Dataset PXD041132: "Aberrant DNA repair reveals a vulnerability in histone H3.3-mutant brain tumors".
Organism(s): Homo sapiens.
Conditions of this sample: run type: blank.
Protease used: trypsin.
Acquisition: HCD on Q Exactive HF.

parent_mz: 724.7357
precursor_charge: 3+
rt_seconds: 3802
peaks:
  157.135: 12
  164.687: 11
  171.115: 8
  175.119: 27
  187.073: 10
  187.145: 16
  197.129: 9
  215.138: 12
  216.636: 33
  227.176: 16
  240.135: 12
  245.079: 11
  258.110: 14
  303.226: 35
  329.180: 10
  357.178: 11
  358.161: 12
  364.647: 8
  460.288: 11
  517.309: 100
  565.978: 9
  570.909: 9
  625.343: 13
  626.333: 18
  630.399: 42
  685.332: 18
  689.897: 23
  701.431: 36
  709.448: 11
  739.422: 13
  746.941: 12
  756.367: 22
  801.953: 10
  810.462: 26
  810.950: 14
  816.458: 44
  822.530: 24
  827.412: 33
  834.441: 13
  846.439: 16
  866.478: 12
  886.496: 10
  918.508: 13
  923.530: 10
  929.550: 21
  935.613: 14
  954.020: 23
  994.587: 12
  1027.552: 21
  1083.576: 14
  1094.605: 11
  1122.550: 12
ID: EKAPSIIFIDELDAIGTK[Propionyl]R (confidence 90%)
PTMs: propionylation on K18; Chemical formula: C98H162N24O31; Theoretical neutral mass: 2171.1838 Da; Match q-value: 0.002; Source protein: 26S proteasome regulatory subunit 6A (PSMC3, P17980)
What each peak is: {"175.119": "y1+", "240.135": "b2-H2O+", "329.180": "b3+", "357.178": "DAIG internal", "358.161": "IDE internal", "460.288": "y3+", "517.309": "y4+", "630.399": "y5+", "701.431": "y6+", "739.422": "b7+", "816.458": "y7+", "886.496": "b8+", "929.550": "y8+"}